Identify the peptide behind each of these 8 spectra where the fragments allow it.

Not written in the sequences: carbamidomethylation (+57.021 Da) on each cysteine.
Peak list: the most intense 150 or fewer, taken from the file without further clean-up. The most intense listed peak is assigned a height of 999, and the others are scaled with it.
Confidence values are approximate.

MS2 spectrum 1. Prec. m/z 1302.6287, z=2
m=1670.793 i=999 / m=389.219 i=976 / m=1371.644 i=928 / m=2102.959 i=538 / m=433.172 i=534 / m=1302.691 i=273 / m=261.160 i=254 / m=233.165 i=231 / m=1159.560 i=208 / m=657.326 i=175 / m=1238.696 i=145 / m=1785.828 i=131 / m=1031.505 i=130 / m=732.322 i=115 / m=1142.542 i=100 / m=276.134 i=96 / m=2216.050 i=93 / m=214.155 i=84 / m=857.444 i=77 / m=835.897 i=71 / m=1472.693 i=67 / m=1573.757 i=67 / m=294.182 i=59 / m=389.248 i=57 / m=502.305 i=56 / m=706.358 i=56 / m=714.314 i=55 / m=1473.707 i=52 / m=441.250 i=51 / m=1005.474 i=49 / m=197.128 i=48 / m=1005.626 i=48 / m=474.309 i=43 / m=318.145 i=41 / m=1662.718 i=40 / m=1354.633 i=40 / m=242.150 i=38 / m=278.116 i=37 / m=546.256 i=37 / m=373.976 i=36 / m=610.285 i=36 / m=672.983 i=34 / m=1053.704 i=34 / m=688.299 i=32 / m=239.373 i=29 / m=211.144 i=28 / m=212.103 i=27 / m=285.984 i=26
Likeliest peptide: LFQIPGYDPTTPDQSSSISEFFK, very high
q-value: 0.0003 | Neutral mass: 2603.243 Da
Marked peaks:
* 294.182 = y2 +FK
* 441.250 = y3 +F
* 657.326 = y5 +SE
* 857.444 = y7 +SI
* 1159.560 = y10 +QSS
* 1371.644 = y12 +PD
* 1472.693 = y13 +T
* 1670.793 = y15 +PT
* 835.897 = y15^2+
* 1785.828 = y16 +D
* 2102.959 = y19 +PGY
* 2216.050 = y20 +I
* 261.160 = b2 +LF
* 389.219 = b3 +Q
* 502.305 = b4 +I
* 1573.757 = b14
* 1142.542 = y10-NH3
* 233.165 = a2
* 474.309 = a4
* 211.144 = internal IP
* 214.155 = internal QI-CO
* 242.150 = internal QI
* 276.134 = internal FQ
* 318.145 = internal PGY
* 433.172 = internal PGYD
* 1473.707 = y13 M+1

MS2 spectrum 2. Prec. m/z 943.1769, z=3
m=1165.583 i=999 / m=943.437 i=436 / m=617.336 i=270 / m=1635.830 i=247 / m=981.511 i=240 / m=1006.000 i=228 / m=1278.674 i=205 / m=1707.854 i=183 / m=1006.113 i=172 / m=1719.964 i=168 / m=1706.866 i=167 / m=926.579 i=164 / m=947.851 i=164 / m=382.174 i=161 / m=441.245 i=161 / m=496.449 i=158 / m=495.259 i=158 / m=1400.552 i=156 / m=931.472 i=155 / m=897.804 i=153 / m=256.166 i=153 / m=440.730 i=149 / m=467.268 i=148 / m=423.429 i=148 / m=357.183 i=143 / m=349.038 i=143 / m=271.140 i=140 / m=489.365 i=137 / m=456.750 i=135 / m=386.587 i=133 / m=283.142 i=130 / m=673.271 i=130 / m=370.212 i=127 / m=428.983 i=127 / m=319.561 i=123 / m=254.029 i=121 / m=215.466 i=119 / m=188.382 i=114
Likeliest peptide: IANAAAQLIAAIADIELPHGAWPELMK, high
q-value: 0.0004 | Neutral mass: 2826.509 Da
Marked peaks:
* 617.336 = y5
* 931.472 = y8 +GAW
* 1165.583 = y10 +PH
* 1278.674 = y11 +L
* 1635.830 = y14 +DIE
* 1706.866 = y15 +A
* 981.511 = y18^2+ +AAI
* 370.212 = b4
* 441.245 = b5 +A
* 495.259 = b6-NH3
* 256.166 = internal IAA
* 271.140 = internal AAQ

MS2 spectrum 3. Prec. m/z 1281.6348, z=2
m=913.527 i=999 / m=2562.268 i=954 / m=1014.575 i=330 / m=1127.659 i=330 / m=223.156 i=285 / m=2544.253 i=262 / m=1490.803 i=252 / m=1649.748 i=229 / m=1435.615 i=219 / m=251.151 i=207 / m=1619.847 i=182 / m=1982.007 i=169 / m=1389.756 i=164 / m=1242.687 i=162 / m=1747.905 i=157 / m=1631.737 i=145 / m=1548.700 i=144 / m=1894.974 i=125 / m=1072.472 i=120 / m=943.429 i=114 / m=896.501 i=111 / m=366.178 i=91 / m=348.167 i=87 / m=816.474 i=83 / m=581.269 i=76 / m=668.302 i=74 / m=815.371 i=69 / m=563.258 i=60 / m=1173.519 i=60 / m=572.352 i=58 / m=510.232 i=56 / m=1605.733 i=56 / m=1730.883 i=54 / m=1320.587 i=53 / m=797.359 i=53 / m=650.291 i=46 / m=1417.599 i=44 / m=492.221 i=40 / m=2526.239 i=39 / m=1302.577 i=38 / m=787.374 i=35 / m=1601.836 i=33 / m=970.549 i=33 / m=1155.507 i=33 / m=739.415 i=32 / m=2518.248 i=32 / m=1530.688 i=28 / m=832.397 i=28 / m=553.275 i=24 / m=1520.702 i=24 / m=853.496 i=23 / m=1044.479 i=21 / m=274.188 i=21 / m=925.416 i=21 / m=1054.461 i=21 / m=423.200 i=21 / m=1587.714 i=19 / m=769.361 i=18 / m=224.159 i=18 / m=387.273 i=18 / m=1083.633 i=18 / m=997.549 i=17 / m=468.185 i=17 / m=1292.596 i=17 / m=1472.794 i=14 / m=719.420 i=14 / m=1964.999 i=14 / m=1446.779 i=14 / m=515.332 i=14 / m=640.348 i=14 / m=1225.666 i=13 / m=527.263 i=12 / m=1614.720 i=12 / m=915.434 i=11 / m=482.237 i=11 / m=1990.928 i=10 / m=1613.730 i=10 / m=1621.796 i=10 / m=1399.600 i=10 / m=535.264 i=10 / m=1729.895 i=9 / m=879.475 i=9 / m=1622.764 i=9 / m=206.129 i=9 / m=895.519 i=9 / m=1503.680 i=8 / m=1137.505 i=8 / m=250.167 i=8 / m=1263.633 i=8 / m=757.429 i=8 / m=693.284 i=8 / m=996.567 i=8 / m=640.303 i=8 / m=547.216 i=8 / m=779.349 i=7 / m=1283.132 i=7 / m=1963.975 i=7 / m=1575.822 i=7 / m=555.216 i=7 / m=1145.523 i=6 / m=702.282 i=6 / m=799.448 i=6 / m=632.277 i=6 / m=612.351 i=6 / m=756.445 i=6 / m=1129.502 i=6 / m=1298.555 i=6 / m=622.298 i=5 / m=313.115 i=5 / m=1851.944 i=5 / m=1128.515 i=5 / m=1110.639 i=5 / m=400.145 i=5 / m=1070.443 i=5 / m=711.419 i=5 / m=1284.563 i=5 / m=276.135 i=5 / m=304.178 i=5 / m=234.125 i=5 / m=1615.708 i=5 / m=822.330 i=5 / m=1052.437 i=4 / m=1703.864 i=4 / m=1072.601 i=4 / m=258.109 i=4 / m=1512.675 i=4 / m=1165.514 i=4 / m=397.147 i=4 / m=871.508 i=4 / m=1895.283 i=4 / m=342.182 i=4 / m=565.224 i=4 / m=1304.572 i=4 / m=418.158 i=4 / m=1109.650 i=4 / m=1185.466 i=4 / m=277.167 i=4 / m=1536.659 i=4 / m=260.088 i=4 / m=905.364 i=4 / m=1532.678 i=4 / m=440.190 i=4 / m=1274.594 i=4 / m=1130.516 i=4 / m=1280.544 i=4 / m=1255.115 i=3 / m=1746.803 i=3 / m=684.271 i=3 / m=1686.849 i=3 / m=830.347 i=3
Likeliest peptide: HIDGSASFQETFDITPPFGQIVR, very high
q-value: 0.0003 | Neutral mass: 2561.255 Da
Marked peaks:
* 274.188 = y2 +VR
* 387.273 = y3 +I
* 515.332 = y4 +Q
* 572.352 = y5 +G
* 719.420 = y6 +F
* 816.474 = y7 +P
* 913.527 = y8 +P
* 1014.575 = y9 +T
* 1127.659 = y10 +I
* 1242.687 = y11 +D
* 1389.756 = y12 +F
* 1490.803 = y13 +T
* 1619.847 = y14 +E
* 1747.905 = y15 +Q
* 1894.974 = y16 +F
* 1982.007 = y17 +S
* 251.151 = b2 +HI
* 366.178 = b3 +D
* 423.200 = b4 +G
* 510.232 = b5 +S
* 581.269 = b6 +A
* 668.302 = b7 +S
* 815.371 = b8 +F
* 943.429 = b9 +Q
* 1072.472 = b10 +E
* 1173.519 = b11 +T
* 1320.587 = b12 +F
* 1435.615 = b13 +D
* 1548.700 = b14 +I
* 1649.748 = b15 +T
* 1746.803 = b16 +P
* 1990.928 = b18 +PF
* 799.448 = y7-NH3
* 896.501 = y8-NH3
* 996.567 = y9-H2O
* 997.549 = y9-NH3
* 1109.650 = y10-H2O
* 1110.639 = y10-NH3
* 1225.666 = y11-NH3
* 1472.794 = y13-H2O
* 1601.836 = y14-H2O
* 1729.895 = y15-H2O
* 1730.883 = y15-NH3
* 348.167 = b3-H2O
* 492.221 = b5-H2O
* 563.258 = b6-H2O
* 650.291 = b7-H2O
* 797.359 = b8-H2O
* 925.416 = b9-H2O
* 1054.461 = b10-H2O
* 1155.507 = b11-H2O
* 1302.577 = b12-H2O
* 1417.599 = b13-H2O
* 1530.688 = b14-H2O
* 1631.737 = b15-H2O
* 223.156 = a2
* 482.237 = a5
* 553.275 = a6
* 640.303 = a7
* 787.374 = a8
* 915.434 = a9
* 1044.479 = a10
* 1145.523 = a11
* 1292.596 = a12
* 1520.702 = a14
* 2562.268 = p
* 258.109 = internal QE
* 260.088 = internal DGS
* 276.135 = internal FQ
* 342.182 = internal PPF
* 527.263 = internal PPFGQ
* 640.348 = internal PPFGQI
* 224.159 = a2 M+1

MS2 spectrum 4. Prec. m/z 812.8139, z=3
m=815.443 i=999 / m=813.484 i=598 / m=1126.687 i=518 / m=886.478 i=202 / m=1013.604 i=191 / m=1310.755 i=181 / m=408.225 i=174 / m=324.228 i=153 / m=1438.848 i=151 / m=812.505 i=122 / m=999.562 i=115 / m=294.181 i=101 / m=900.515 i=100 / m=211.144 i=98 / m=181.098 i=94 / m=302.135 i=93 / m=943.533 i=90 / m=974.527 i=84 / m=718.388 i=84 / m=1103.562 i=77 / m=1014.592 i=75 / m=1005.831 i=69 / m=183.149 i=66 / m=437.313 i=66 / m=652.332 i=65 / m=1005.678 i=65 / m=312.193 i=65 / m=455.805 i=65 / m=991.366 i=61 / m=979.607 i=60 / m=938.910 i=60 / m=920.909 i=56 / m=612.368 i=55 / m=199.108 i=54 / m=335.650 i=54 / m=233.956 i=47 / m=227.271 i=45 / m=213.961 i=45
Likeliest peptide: KSDVIFPILIPTLLAPPIDAFR, high
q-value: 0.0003 | Neutral mass: 2435.420 Da
Marked peaks:
* 718.388 = y6
* 815.443 = y7 +P
* 408.225 = y7^2+
* 886.478 = y8 +A
* 999.562 = y9 +L
* 1310.755 = y12 +PTL
* 900.515 = b8
* 1013.604 = b9 +L
* 1126.687 = b10 +I
* 612.368 = b11^2+ +P
* 199.108 = b2-NH3
* 183.149 = internal PI-CO
* 211.144 = internal PI
* 294.181 = internal IPT-H2O
* 302.135 = internal SDV
* 312.193 = internal IPT
* 324.228 = internal PIL
* 437.313 = internal PILI

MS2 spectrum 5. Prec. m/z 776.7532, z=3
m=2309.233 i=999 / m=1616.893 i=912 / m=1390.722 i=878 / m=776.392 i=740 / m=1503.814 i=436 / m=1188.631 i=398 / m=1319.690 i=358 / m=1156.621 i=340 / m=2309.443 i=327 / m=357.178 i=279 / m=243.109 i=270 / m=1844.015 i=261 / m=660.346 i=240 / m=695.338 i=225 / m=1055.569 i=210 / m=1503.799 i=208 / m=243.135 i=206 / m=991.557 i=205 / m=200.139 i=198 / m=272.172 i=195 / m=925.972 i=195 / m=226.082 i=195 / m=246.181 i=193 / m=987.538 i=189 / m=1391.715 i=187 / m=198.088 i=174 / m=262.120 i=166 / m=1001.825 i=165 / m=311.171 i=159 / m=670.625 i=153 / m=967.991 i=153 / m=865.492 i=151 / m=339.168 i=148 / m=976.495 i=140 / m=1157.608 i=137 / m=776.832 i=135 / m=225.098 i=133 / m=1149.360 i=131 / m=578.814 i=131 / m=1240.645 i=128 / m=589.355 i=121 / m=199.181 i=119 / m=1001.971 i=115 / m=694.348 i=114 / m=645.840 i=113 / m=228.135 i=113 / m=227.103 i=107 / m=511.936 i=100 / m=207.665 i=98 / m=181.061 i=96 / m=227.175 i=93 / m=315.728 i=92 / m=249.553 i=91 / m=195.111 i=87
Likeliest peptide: QNLENILLAYTSHEIETLVK, very high
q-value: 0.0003 | Neutral mass: 2327.238 Da
Marked peaks:
* 246.181 = y2 +VK
* 589.355 = y5 +ETL
* 1055.569 = y9
* 1156.621 = y10 +T
* 578.814 = y10^2+
* 1319.690 = y11 +Y
* 660.346 = y11^2+
* 1390.722 = y12 +A
* 1503.799 = y13 +L
* 1616.893 = y14 +L
* 865.492 = y15^2+ +I
* 1844.015 = y16 +N
* 243.109 = b2 +QN
* 225.098 = b2-H2O
* 226.082 = b2-NH3
* 339.168 = b3-NH3
* 694.348 = b6-H2O
* 695.338 = b6-NH3
* 991.557 = b9-H2O
* 925.972 = b16-H2O^2+
* 976.495 = b17-H2O^2+
* 199.181 = internal IL-CO
* 200.139 = internal NL-CO
* 227.175 = internal IL
* 228.135 = internal NL
* 243.135 = internal LE
* 357.178 = internal NLE
* 1391.715 = y12 M+1

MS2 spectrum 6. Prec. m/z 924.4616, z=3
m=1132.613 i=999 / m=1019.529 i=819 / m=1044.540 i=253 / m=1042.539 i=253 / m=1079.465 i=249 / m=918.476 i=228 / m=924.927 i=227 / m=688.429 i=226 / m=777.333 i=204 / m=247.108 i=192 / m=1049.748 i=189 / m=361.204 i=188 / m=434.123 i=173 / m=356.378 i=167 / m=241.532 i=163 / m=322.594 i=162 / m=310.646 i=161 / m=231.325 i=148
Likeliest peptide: LNM[Oxidation]PDEFNTLYTAIITDDLDTVLK, low
Neutral mass: 2770.363 Da
Marked peaks:
* 688.429 = y6
* 918.476 = y8 +DD
* 1019.529 = y9 +T
* 1132.613 = y10 +I

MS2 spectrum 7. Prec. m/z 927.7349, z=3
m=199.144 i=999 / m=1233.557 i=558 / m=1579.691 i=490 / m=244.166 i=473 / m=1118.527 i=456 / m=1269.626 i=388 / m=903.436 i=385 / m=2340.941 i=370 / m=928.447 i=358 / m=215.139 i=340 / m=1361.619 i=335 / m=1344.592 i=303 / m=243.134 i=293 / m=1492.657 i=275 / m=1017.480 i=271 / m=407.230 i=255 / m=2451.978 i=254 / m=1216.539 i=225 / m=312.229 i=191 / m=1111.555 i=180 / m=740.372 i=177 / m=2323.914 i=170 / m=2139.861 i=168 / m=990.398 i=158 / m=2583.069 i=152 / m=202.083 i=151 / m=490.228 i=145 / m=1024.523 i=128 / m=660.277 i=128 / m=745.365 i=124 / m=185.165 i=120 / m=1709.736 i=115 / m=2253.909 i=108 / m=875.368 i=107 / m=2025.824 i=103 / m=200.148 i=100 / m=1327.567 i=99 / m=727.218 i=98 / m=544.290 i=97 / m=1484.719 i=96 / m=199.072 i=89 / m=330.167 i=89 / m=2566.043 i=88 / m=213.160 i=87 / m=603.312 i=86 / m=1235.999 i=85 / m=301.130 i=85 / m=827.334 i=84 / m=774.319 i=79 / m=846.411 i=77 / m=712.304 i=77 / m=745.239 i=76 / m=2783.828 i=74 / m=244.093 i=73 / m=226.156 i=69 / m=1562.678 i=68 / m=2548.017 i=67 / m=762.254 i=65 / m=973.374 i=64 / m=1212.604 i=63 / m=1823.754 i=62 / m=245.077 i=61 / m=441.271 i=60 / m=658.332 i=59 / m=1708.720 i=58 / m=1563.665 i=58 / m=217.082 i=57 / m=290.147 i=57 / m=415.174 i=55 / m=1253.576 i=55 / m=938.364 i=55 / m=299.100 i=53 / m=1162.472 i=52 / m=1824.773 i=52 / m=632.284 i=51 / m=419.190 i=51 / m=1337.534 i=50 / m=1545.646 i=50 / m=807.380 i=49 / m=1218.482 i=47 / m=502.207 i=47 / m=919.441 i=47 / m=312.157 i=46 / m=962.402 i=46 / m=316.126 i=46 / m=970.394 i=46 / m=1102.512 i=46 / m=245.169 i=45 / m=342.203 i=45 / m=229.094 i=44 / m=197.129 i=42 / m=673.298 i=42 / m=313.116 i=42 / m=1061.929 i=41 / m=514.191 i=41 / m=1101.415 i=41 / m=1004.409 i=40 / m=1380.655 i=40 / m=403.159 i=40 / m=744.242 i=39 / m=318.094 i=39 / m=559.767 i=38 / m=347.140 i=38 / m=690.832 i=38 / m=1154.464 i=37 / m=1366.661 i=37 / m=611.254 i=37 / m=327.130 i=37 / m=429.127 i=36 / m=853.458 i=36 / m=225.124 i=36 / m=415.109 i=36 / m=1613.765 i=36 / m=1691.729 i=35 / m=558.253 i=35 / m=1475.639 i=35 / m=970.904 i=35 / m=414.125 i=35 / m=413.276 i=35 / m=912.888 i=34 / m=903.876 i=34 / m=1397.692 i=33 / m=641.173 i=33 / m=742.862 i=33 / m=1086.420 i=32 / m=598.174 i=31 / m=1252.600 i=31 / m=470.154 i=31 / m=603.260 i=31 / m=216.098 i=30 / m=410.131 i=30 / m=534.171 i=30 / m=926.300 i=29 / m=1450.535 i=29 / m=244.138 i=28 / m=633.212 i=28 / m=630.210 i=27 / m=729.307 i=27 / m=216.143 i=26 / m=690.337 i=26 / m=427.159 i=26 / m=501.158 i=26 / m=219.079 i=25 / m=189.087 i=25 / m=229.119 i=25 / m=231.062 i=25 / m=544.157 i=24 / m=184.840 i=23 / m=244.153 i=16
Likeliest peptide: VVIESNNSDDESMQDTNGTSNHYPK, very high
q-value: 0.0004 | Neutral mass: 2780.183 Da
Marked peaks:
* 244.166 = y2 +PK
* 407.230 = y3 +Y
* 544.290 = y4 +H
* 658.332 = y5 +N
* 745.365 = y6 +S
* 846.411 = y7 +T
* 903.436 = y8 +G
* 1017.480 = y9 +N
* 1118.527 = y10 +T
* 559.767 = y10^2+
* 1233.557 = y11 +D
* 1361.619 = y12 +Q
* 1492.657 = y13 +M
* 1579.691 = y14 +S
* 1708.720 = y15 +E
* 1823.754 = y16 +D
* 2025.824 = y18 +SD
* 2139.861 = y19 +N
* 2253.909 = y20 +N
* 2340.941 = y21 +S
* 2583.069 = y23 +IE
* 199.144 = b2 +VV
* 312.229 = b3 +I
* 441.271 = b4 +E
* 226.156 = y2-H2O
* 1216.539 = y11-NH3
* 1344.592 = y12-NH3
* 1475.639 = y13-NH3
* 1562.678 = y14-NH3
* 903.876 = y16-NH3^2+
* 1004.409 = y18-H2O^2+
* 1061.929 = y19-NH3^2+
* 2323.914 = y21-NH3
* 1162.472 = y21-NH3^2+
* 2451.978 = y22-H2O
* 2566.043 = y23-NH3
* 413.276 = a4
* 185.165 = internal VI-CO
* 189.087 = internal TS
* 199.072 = internal ES-H2O
* 202.083 = internal SN
* 213.160 = internal VI
* 215.139 = internal IE-CO
* 216.098 = internal TN
* 217.082 = internal ES
* 219.079 = internal SM
* 225.124 = internal IE-H2O
* 229.094 = internal NN
* 231.062 = internal DD
* 243.134 = internal IE
* 244.093 = internal QD
* 245.077 = internal DE
* 301.130 = internal HY
* 312.157 = internal IES-H2O
* 316.126 = internal SNN
* 318.094 = internal SDD
* 330.167 = internal IES
* 342.203 = internal VIE
* 347.140 = internal SMQ
* 403.159 = internal SNNS
* 415.174 = internal NHY
* 502.207 = internal SNHY
* 200.148 = b2 M+1
* 216.143 = internal IE-CO M+1
* 244.138 = internal IE M+1
* 245.169 = y2 M+1
* 1709.736 = y15 M+1

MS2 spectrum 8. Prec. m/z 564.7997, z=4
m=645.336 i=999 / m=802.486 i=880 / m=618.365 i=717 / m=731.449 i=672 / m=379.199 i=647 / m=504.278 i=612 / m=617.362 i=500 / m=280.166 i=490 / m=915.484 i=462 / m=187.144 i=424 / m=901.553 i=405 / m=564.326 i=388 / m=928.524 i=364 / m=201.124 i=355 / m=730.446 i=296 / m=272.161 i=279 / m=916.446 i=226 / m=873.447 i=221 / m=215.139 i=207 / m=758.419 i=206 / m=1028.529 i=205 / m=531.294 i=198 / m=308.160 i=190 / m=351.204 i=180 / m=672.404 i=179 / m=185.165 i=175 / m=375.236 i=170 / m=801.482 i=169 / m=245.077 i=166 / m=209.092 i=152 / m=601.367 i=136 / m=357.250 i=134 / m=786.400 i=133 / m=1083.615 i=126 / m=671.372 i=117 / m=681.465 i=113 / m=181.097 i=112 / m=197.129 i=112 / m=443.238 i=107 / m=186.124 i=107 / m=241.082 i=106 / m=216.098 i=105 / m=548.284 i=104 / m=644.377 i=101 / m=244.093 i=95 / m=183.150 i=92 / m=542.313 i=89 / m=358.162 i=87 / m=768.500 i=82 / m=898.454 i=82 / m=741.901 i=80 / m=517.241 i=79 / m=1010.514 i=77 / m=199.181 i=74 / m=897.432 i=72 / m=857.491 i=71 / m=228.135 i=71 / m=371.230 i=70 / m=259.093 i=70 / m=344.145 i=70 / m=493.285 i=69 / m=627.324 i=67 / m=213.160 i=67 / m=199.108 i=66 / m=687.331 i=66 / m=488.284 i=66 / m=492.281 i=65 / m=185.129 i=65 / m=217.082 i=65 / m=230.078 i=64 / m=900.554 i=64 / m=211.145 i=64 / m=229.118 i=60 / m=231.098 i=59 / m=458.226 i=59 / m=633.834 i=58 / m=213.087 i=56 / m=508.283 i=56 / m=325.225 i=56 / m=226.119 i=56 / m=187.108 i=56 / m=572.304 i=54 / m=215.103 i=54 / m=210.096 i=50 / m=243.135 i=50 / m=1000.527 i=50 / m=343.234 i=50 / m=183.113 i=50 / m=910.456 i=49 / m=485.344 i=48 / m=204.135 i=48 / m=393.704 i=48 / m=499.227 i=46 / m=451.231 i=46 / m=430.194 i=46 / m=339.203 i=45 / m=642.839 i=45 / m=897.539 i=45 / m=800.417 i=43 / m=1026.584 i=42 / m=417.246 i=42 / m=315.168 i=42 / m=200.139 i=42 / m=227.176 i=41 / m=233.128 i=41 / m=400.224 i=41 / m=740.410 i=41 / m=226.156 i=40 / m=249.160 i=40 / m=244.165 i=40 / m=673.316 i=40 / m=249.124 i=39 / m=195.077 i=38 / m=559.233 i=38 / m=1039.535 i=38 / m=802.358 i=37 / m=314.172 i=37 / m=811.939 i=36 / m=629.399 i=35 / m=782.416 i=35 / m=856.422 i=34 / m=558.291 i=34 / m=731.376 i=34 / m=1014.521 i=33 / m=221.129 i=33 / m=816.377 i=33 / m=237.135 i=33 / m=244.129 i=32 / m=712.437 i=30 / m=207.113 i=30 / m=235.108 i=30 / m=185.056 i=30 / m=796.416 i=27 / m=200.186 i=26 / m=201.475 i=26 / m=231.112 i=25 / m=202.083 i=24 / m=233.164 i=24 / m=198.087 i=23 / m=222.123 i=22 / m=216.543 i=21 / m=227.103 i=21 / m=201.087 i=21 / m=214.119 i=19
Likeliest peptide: KPASFLNDVEEEESPVKPLK, high
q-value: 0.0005 | Neutral mass: 2255.170 Da
Marked peaks:
* 357.250 = y3 +PLK
* 485.344 = y4 +K
* 681.465 = y6 +PV
* 768.500 = y7 +S
* 897.539 = y8 +E
* 1026.584 = y9 +E
* 642.839 = y11^2+ +EE
* 226.156 = b2 +KP
* 531.294 = b5 +ASF
* 644.377 = b6 +L
* 758.419 = b7 +N
* 873.447 = b8 +D
* 633.834 = y11-H2O^2+
* 280.166 = b3-NH3
* 740.410 = b7-H2O
* 856.422 = b8-NH3

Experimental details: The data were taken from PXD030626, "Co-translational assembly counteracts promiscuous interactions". This sample is of Saccharomyces cerevisiae origin. Proteolysis: trypsin. Acquisition instrument: Orbitrap Fusion Lumos. The software merged each recognised isotope cluster into one peak at charge 1.